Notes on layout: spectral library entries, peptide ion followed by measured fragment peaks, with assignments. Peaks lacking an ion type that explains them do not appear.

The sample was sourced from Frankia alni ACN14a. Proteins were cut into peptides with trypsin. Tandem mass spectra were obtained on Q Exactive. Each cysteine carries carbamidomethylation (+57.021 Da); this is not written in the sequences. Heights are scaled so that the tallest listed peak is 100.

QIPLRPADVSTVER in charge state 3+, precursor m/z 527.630
<peaks>
[112.087, 1] Imm-R-17
[158.092, 1] y1-17
[173.129, 2] int. TV-28
[175.119, 11] y1
[183.150, 2] int. IP-28
[201.123, 1] int. TV
[211.144, 1] int. IP
[214.155, 31] a2
[224.140, 6] b2-18
[225.123, 1] b2-17
[242.150, 4] b2
[304.162, 1] y2
[367.245, 5] int. PLR
[403.230, 3] y3
[487.251, 1] y9^2
[504.278, 4] y4
[521.630, 2] precursor-18^3
[521.959, 3] precursor-17^3
[565.298, 2] y10^2
[591.308, 9] y5
[621.844, 4] y11^2
[650.363, 12] int. PLRPAD
[661.370, 3] y12-18^2
[661.861, 5] y12-17^2
[670.370, 100] y12^2
[690.379, 8] y6
[726.914, 1] y13^2
[805.404, 2] y7
[874.481, 5] b8-17
[973.500, 9] y9
</peaks>
Reliability: 99%

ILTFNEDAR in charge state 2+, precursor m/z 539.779
<peaks>
[86.097, 100] Imm-L/I
[120.081, 6] Imm-F
[158.092, 1] y1-17
[175.119, 7] y1
[187.144, 3] int. LT-28
[199.180, 73] a2
[215.139, 4] int. LT
[221.128, 16] int. TF-28
[227.175, 27] b2
[229.130, 2] y2-17
[231.114, 2] int. TF-18
[246.156, 49] y2
[249.123, 4] int. TF
[310.213, 4] b3-18
[328.224, 5] b3
[359.119, 2] int. NED
[361.183, 6] y3
[417.693, 2] y7-18^2
[474.232, 4] y8-18^2
[490.225, 5] y4
[530.779, 2] precursor-18^2
[587.240, 5] y5-17
[604.268, 26] y5
[734.311, 1] y6-17
[751.336, 27] y6
[834.374, 2] y7-18
[852.384, 82] y7
[947.465, 3] y8-18
[965.469, 13] y8
</peaks>
Reliability: 99%